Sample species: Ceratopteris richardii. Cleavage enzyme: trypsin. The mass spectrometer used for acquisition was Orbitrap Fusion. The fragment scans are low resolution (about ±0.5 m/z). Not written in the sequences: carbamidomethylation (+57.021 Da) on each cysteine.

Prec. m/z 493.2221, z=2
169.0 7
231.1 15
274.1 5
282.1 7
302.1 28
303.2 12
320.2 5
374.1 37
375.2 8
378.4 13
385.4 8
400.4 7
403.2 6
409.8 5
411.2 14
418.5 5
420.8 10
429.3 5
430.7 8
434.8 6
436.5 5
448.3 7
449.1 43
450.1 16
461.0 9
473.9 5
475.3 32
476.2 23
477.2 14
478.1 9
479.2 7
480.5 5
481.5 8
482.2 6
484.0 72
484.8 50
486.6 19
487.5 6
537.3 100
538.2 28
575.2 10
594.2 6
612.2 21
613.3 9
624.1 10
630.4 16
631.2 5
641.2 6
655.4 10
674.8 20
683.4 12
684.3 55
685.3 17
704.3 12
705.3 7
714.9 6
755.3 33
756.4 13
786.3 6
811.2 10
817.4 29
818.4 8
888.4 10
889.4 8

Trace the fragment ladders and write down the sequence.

Neutral precursor mass: 984.430 Da, from m/z 493.2221 at charge 2+.

Reading from the C-terminal end, the y series starts at water plus a proton (19.018):
y2 303.2: +284.2 = possibly F + H, or H + M(+15.99), or K/Q + R
y3 374.1: +70.9 = A
y4 537.3: +163.2 = Y
y5 684.3: +147.0 = F
y6 755.3: +71.0 = A
Between the last y ion and the whole peptide (MH+): 230.1 = possibly D + D, or E + T, or M + V

b series, N-terminal end first, starting from the mass of a proton (1.007):
b2 231.1: +230.1 = possibly D + D, or E + T, or M + V
b3 302.1: +71.0 = A
b4 449.1: +147.0 = F
b5 612.2: +163.1 = Y
b6 683.4: +71.2 = A
b7 811.2: +127.8 = K/Q
From the last b ion to the whole peptide (MH+ - H2O): 156.2 = R

The steps fix <gap 230.1>AFYA(K/Q)R, where a mass stands for residues that they leave open.

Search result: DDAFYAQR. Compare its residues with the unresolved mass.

The gap of 230.1 is DD, calculated 230.054.
Its calculated mass is 984.430 Da, and the precursor gives 984.430.

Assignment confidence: 0.99
Peak labels: 303.2 [y2], 374.1 [y3], 537.3 [y4], 684.3 [y5], 755.3 [y6], 378.4 [y6 2+], 231.1 [b2], 302.1 [b3], 449.1 [b4], 612.2 [b5], 683.4 [b6], 811.2 [b7], 594.2 [b5-H2O], 274.1 [a3], 484.0 [precursor-H2O 2+], 375.2 [y3 M+1], 450.1 [b4 M+1], 538.2 [y4 M+1], 613.3 [b5 M+1], 685.3 [y5 M+1], 756.4 [y6 M+1]